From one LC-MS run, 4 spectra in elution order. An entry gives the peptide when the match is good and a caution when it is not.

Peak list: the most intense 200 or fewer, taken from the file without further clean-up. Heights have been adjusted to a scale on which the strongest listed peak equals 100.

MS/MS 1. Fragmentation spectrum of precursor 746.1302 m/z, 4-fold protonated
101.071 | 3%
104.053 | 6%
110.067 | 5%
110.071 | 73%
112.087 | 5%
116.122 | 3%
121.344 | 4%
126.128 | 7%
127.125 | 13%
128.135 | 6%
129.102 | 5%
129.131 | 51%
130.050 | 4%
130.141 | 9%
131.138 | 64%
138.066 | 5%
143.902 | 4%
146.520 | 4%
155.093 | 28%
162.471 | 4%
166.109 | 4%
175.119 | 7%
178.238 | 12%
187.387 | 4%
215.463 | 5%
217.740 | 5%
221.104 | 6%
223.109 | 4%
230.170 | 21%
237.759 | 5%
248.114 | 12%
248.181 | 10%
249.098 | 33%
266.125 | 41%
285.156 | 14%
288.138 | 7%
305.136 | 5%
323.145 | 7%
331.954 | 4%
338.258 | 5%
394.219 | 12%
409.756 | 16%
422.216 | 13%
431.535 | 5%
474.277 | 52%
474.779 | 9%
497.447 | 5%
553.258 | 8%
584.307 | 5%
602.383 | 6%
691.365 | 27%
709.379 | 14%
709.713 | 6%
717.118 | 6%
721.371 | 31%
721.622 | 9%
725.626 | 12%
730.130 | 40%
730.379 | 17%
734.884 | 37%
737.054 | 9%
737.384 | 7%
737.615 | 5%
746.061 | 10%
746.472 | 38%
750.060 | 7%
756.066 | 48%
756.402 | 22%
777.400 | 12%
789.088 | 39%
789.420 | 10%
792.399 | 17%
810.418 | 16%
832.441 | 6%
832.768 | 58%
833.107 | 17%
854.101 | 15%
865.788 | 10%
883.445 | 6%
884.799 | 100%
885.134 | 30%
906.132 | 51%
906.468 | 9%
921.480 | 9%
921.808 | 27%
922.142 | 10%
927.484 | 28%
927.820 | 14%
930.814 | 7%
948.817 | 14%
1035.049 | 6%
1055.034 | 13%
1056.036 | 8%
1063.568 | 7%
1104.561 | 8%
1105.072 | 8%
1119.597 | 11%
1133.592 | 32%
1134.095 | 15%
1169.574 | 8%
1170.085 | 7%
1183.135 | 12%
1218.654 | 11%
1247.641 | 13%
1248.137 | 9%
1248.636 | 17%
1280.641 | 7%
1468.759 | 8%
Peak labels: [(175.119, "y1"), (409.756, "y5^2"), (474.277, "y6^2"), (1119.597, "y8"), (1218.654, "y9"), (691.365, "y10^2"), (1468.759, "y11"), (734.884, "y11^2"), (792.399, "y12^2"), (1035.049, "y14^2"), (1063.568, "y15^2"), (709.379, "y15^3"), (777.400, "y17^3"), (810.418, "y18^3"), (1280.641, "y19^2"), (854.101, "y19^3"), (906.132, "y21^3"), (948.817, "y22^3"), (266.125, "b2"), (323.145, "b3"), (422.216, "b4"), (553.258, "b5"), (602.383, "y3-17"), (248.114, "b2-18"), (249.098, "b2-17"), (305.136, "b3-18"), (394.219, "a4"), (730.130, "p-64^4"), (285.156, "QGV internal"), (288.138, "GVM internal"), (101.071, "imm(Q)"), (104.053, "imm(M)"), (110.071, "imm(H)"), (112.087, "imm(R-17)"), (230.170, "tag ion"), (126.128, "tag reporter"), (127.125, "tag reporter"), (128.135, "tag reporter"), (129.131, "tag reporter"), (130.141, "tag reporter"), (131.138, "tag reporter"), (474.779, "y6^2 M+1"), (709.713, "y15^3 M+1"), (730.379, "p-64^4 M+1"), (906.468, "y21^3 M+1")]
Candidate: HQGVMVGM[Oxidation]GQK[TMT6plex]DSYVGDEAQSK[TMT6plex]R (very likely); alternatively HQGVM[Oxidation]VGMGQK[TMT6plex]DSYVGDEAQSK[TMT6plex]R (long shot)
Precursor mass error: +0.5 ppm
Matched intensity: 49%
Bond coverage: 16 of 22

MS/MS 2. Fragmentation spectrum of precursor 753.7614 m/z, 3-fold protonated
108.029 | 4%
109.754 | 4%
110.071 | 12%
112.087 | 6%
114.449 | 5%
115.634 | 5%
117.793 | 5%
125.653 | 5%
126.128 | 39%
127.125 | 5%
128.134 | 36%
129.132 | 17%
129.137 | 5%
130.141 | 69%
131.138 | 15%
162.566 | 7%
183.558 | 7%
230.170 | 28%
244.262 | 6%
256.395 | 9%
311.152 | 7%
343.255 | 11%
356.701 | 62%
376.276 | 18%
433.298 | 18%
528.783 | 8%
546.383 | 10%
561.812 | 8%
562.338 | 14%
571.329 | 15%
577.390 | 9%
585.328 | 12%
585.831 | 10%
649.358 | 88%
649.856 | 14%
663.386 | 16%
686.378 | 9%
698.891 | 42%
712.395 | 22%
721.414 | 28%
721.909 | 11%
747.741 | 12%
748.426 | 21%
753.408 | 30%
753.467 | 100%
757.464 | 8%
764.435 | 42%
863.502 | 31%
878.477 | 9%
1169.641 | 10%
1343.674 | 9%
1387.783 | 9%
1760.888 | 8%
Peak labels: [(376.276, "y1"), (433.298, "y2"), (562.338, "y3"), (663.386, "y4"), (764.435, "y5"), (863.502, "y6"), (712.395, "b4"), (356.701, "b4^2"), (528.783, "b8^2"), (1169.641, "b9"), (585.328, "b9^2"), (649.358, "b10^2"), (698.891, "b11^2"), (748.426, "b12^2"), (112.087, "imm(R-17)"), (230.170, "tag ion"), (126.128, "tag reporter"), (127.125, "tag reporter"), (128.134, "tag reporter"), (129.132, "tag reporter"), (129.137, "tag reporter"), (130.141, "tag reporter"), (131.138, "tag reporter"), (585.831, "b9^2 M+1"), (649.856, "b10^2 M+1")]
Candidate: [TMT6plex]-NRPN[Deamidated]SGSLIQVVTTEGK[TMT6plex] (likely); alternatively [TMT6plex]-N[Deamidated]RPNSGSLIQVVTTEGK[TMT6plex] (long shot)

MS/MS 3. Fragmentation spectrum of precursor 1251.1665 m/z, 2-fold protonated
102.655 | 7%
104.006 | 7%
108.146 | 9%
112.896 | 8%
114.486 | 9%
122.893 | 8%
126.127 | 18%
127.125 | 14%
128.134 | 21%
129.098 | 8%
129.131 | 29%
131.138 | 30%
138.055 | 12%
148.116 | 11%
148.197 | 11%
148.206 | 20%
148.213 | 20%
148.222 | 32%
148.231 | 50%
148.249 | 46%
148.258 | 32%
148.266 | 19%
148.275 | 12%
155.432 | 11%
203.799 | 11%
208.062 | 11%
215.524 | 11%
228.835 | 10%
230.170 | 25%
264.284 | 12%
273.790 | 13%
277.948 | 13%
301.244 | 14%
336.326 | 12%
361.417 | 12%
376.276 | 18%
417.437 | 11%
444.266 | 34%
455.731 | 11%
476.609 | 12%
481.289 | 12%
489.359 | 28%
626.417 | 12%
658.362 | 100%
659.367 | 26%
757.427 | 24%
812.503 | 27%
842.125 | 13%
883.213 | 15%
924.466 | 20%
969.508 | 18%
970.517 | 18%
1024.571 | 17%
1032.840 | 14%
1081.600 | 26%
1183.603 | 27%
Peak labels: [(376.276, "y1"), (489.359, "y2"), (626.417, "y3"), (812.503, "y4"), (1024.571, "y6"), (1081.600, "y7"), (444.266, "b2"), (658.362, "b4"), (757.427, "b5"), (969.508, "b7"), (1183.603, "b9"), (301.244, "a1"), (230.170, "tag ion"), (126.127, "tag reporter"), (127.125, "tag reporter"), (128.134, "tag reporter"), (129.131, "tag reporter"), (131.138, "tag reporter"), (659.367, "b4 M+1"), (970.517, "b7 M+1")]
Candidate: [TMT6plex]-VDVDVPDVDVHGPDWHLK[TMT6plex] via the M+1 peak (near certain)
Matched intensity: 49%
Bond coverage: 11 of 17

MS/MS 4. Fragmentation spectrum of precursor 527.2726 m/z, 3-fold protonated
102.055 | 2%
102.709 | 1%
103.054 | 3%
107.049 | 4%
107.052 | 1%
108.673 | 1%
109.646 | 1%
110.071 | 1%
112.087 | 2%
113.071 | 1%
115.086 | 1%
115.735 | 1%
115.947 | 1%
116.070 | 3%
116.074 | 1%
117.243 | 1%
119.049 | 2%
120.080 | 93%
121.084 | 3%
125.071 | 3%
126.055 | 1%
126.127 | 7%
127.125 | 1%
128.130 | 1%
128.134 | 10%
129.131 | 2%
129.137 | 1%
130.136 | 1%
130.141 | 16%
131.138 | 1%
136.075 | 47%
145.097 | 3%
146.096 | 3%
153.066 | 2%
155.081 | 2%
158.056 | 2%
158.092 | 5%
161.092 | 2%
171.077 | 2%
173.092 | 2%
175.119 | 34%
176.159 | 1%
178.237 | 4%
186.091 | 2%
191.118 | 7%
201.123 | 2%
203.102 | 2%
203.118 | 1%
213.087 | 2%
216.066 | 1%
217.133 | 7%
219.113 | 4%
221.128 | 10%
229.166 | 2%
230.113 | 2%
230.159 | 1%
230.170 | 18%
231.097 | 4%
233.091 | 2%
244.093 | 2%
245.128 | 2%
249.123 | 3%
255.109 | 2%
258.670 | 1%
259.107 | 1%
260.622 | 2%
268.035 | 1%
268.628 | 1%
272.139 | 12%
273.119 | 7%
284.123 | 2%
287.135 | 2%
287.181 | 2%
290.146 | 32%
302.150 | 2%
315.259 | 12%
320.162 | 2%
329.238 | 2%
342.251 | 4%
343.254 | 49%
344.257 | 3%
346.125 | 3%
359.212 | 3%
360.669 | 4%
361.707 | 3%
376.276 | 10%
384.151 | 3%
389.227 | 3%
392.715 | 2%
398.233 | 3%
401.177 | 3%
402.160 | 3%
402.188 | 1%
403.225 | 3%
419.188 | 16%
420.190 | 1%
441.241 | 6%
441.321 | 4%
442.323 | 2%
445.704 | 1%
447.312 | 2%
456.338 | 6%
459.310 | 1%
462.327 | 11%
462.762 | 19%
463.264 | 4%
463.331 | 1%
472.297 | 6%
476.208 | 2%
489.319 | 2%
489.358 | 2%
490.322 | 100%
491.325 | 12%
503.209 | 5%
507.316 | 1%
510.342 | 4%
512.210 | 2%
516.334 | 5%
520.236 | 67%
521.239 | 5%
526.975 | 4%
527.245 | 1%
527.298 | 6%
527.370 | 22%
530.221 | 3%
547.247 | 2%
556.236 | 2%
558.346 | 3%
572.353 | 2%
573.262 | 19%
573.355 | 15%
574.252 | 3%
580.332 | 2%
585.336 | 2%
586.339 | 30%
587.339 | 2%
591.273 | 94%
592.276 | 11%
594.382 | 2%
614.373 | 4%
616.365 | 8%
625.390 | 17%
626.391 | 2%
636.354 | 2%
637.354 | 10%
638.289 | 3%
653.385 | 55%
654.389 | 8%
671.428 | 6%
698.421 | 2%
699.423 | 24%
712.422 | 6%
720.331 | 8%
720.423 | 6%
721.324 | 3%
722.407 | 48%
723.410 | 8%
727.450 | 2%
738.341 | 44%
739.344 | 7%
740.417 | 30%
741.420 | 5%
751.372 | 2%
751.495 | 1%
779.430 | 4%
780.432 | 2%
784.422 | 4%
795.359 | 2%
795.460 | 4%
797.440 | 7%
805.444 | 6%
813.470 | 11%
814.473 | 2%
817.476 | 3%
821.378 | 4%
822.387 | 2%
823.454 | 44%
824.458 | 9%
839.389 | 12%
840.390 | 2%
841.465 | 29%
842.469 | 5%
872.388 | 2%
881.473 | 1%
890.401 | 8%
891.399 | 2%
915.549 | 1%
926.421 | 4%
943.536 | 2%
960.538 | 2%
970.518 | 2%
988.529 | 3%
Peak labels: [(175.119, "y1"), (290.146, "y2"), (419.188, "y3"), (520.236, "y4"), (260.622, "y4^2"), (591.273, "y5"), (738.341, "y6"), (839.389, "y7"), (926.421, "y8"), (343.254, "b1"), (490.322, "b2"), (653.385, "b3"), (740.417, "b4"), (841.465, "b5"), (988.529, "b6"), (158.092, "y1-17"), (273.119, "y2-17"), (401.177, "y3-18"), (402.160, "y3-17"), (503.209, "y4-17"), (573.262, "y5-18"), (574.252, "y5-17"), (287.135, "y5-18^2"), (720.331, "y6-18"), (360.669, "y6-18^2"), (821.378, "y7-18"), (722.407, "b4-18"), (823.454, "b5-18"), (970.518, "b6-18"), (315.259, "a1"), (462.327, "a2"), (625.390, "a3"), (712.422, "a4"), (813.470, "a5"), (960.538, "a6"), (145.097, "AT-28 internal"), (155.081, "AT-18 internal"), (173.092, "AT internal"), (191.118, "FA-28 internal"), (203.102, "TE-28 internal"), (213.087, "TE-18 internal"), (219.113, "FA internal"), (221.128, "TF-28 internal"), (231.097, "TE internal"), (249.123, "TF internal"), (302.150, "TFA-18 internal"), (320.162, "TFA internal"), (346.125, "TED internal"), (102.055, "imm(E)"), (112.087, "imm(R-17)"), (120.080, "imm(F)"), (136.075, "imm(Y)"), (230.170, "tag ion"), (126.127, "tag reporter"), (127.125, "tag reporter"), (128.130, "tag reporter"), (128.134, "tag reporter"), (129.131, "tag reporter"), (129.137, "tag reporter"), (130.136, "tag reporter"), (130.141, "tag reporter"), (131.138, "tag reporter"), (121.084, "imm(F) M+1"), (344.257, "b1 M+1"), (420.190, "y3 M+1"), (463.331, "a2 M+1"), (491.325, "b2 M+1"), (521.239, "y4 M+1"), (592.276, "y5 M+1"), (626.391, "a3 M+1"), (654.389, "b3 M+1"), (723.410, "b4-18 M+1"), (739.344, "y6 M+1"), (741.420, "b4 M+1"), (814.473, "a5 M+1"), (822.387, "y7-18 M+1"), (824.458, "b5-18 M+1"), (840.390, "y7 M+1"), (842.469, "b5 M+1")]
Candidate: [TMT6plex]-LFYSTFATEDR via the M+1 peak (near certain)
Matched intensity: 73%
Bond coverage: 10 of 10

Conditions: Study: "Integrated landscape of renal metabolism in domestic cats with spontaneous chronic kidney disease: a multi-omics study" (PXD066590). Species sampled: Felis catus. The study profiles metabolic reprogramming in the kidneys of domestic cats with spontaneous chronic kidney disease, comparing healthy controls, early-stage (IRIS 1/2) and late-stage (IRIS 3/4) CKD. Renal cortex and medulla proteomes were measured with TMT 6-plex multiplexing, with pooled reference channels in every set, alongside serum metabolomics and tissue RNA-seq. The sample: material: kidney medulla. Cleavage enzyme: trypsin. MS/MS acquired on Orbitrap Fusion Lumos.